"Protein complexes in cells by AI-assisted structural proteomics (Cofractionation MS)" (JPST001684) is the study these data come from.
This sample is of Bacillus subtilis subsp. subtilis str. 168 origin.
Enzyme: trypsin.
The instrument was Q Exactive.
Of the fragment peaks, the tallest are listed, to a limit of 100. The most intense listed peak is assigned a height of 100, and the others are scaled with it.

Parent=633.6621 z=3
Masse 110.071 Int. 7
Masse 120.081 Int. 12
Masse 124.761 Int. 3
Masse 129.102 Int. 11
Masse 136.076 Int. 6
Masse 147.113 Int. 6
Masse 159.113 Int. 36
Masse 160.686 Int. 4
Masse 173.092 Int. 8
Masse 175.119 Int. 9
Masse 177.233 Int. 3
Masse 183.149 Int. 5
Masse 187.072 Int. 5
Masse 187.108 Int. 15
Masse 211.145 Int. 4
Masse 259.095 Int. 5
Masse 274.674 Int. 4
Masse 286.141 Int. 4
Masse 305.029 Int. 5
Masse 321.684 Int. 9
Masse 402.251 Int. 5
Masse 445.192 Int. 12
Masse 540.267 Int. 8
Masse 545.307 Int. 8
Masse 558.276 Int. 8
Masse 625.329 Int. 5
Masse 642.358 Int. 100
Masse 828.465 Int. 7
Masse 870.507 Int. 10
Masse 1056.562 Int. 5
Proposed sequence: SVEELVADLDSVPE[Methyl]NIR [probable, 90%]
PTMs: methylation on E14 | Monoisotopic mass: 1897.9633 Da | Backbone bonds with an ion: 9 of 16 | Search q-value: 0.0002 | Species: Bacillus subtilis
Peak identities:
mz,ion
159.113,a2
175.119,y1
187.072,int. AD
187.108,b2
259.095,int. EE
286.141,int. VAD
321.684,y5^2
402.251,y3
445.192,b4
540.267,b5-18
545.307,y4
558.276,b5
625.329,y5-17
642.358,y5
828.465,y7
1056.562,y9